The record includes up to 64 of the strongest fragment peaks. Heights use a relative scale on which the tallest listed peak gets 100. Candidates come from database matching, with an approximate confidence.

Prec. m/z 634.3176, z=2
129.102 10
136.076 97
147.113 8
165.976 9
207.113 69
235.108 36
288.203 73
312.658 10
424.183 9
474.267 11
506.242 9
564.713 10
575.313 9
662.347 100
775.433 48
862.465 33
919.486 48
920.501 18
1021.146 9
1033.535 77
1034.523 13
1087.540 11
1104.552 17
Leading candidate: YANGSISTADLR [almost certain, 99%]
Modified residues: none; Precursor error: +0.2 ppm; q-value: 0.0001; Protein: Succinate dehydrogenase [ubiquinone] flavoprotein subunit, mitochondrial (LOC113493067, A0A7E5VEH7); Organism: Trichoplusia ni; Precursor neutral mass: 1266.621 Da; Stretches of unproven order: Y1-A2, A9-D10, L11-R12
Labelled peaks: {"Imm-Y": 136.08, "a2": 207.11, "b2": 235.11, "y2": 288.20, "y4": 474.27, "y5": 575.31, "y6": 662.35, "y7": 775.43, "y8": 862.47, "y9": 919.49, "y10": 1033.54, "y11-NH3": 1087.54}

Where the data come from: Species in the dataset: Spodoptera frugiperda and Trichoplusia ni. Enzyme: trypsin. Fragment m/z values are singly charged equivalents where a charge could be assigned, and as recorded otherwise.